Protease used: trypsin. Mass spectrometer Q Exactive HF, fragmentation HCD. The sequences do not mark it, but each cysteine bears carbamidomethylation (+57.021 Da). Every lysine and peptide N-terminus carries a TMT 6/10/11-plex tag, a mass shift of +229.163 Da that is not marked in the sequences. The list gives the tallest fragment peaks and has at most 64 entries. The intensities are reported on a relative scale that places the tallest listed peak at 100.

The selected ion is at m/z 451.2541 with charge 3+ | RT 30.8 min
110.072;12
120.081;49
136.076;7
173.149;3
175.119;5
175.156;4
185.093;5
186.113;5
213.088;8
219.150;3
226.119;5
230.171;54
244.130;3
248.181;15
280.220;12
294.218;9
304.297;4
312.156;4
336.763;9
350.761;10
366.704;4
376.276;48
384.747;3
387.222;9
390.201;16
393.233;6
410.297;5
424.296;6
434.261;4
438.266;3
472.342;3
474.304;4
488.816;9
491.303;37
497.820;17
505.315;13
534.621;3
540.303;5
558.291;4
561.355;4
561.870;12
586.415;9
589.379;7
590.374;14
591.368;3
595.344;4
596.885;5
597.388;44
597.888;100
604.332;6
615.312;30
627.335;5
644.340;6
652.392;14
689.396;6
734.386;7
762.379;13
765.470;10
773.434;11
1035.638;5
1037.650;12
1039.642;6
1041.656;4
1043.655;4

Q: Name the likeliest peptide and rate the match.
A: CPAGFVDK [very strong]

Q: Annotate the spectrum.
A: {"y_1": 376.276, "y_2": 491.303, "y_3": 590.374, "b_1": 390.201, "b_3": 558.291, "b_4": 615.312, "b_5": 762.379, "a_5": 734.386, "int. PAG": 226.119, "imm(F)": 120.081, "whole tag": 230.171}

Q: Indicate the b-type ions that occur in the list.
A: b1, b3, b4 and b5.

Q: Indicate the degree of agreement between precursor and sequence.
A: Theory gives m/z 451.2530; the error is then +2.5 ppm.

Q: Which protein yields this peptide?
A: Protein delta homolog 1 (Dlk1, O70534), residues 196 to 203.

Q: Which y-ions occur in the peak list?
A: y1, y2 and y3.